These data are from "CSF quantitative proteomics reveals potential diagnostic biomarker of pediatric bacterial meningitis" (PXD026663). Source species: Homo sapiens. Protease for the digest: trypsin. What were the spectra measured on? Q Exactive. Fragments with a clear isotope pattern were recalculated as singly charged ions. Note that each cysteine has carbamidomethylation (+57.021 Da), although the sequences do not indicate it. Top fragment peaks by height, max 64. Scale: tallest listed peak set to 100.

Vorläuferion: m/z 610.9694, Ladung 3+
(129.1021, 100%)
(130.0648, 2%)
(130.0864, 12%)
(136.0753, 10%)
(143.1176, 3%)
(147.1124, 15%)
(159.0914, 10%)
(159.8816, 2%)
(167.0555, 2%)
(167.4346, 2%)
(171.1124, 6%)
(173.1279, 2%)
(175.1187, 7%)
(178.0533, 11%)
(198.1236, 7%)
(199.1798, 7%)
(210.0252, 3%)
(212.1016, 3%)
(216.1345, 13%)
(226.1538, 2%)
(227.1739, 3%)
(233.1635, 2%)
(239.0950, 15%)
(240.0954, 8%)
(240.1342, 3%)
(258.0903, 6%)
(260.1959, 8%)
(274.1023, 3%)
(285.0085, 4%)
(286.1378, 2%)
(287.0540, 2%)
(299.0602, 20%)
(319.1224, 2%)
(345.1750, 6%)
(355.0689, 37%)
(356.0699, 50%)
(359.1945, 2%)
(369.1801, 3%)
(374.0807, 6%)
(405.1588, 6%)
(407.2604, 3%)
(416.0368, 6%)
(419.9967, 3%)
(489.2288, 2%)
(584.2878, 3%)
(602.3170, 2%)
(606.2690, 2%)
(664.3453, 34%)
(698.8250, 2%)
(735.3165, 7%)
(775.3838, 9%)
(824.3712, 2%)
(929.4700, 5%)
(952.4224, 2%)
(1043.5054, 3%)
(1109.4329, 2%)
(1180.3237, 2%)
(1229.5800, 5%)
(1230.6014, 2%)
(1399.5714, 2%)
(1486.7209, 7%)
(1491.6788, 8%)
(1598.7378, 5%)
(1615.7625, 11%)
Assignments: {"129.10": "y1-H2O", "130.09": "y1-NH3", "147.11": "y1", "159.09": "immonium W", "198.12": "b2-H2O", "216.13": "b2", "260.20": "y2", "274.10": "int EGS", "345.18": "b3", "405.16": "int PCF", "407.26": "y3", "489.23": "b5", "602.32": "b6", "664.35": "y5", "775.38": "y6-NH3", "929.47": "y7", "1043.51": "y8", "1229.58": "y9", "1486.72": "y12", "1598.74": "y13-NH3", "1615.76": "y13"}
Leading candidate: SKEGSIWNHQPCFLK
Certainty: 99%
Modifications: only the fixed ones; Elemental formula: C82H123N23O23S; Calculated mass: 1829.8883 Da; Mass error: -1.0 ppm; Share of listed intensity explained: 50%; Residues the ladder does not order: S1-K2, G4-S5, H9-Q10, P11-C12